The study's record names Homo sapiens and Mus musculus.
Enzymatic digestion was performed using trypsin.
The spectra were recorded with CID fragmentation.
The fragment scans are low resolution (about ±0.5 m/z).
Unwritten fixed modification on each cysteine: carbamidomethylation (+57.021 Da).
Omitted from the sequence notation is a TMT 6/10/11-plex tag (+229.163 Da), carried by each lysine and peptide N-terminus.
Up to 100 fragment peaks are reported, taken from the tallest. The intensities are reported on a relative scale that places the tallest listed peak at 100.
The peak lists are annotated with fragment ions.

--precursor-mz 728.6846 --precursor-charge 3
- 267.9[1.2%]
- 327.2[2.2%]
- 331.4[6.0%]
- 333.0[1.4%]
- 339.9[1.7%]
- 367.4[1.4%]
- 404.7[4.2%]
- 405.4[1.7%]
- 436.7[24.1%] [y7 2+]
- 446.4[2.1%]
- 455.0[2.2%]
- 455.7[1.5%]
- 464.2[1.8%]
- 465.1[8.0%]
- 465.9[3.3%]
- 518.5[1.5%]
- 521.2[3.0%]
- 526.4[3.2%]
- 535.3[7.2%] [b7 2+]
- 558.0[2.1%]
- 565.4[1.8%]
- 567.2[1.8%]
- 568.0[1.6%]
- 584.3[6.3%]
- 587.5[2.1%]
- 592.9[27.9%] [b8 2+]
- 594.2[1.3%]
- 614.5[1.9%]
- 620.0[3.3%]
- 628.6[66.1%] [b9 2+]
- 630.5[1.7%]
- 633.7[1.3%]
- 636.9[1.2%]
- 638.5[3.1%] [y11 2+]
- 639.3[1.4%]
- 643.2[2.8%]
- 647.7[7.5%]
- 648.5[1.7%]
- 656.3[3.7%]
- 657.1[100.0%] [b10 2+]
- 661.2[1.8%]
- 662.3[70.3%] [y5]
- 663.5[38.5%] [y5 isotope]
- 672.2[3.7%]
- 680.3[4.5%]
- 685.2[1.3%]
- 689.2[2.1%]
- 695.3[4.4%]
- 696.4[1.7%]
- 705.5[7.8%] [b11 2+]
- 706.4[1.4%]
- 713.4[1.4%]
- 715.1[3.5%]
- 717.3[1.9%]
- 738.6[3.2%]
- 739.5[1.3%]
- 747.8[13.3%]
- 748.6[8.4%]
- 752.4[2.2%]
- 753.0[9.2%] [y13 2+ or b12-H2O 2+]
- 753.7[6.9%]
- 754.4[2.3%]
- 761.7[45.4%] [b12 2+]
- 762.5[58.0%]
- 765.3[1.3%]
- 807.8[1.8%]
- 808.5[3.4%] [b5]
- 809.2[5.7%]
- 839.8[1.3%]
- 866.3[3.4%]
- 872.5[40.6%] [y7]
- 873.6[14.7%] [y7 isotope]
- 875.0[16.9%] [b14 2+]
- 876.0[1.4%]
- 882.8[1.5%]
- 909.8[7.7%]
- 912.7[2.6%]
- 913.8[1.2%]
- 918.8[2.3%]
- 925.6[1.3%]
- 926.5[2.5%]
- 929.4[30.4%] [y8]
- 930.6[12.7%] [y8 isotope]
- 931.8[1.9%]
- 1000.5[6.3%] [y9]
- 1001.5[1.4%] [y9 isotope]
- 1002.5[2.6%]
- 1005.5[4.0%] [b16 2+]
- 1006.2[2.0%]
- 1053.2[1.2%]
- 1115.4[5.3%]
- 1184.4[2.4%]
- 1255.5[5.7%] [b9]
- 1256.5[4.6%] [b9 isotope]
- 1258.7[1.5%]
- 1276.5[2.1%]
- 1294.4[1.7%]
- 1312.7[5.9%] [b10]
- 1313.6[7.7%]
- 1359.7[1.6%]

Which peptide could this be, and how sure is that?
1. HEALQTCDAGPLPETCR (0.99)

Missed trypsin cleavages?
No.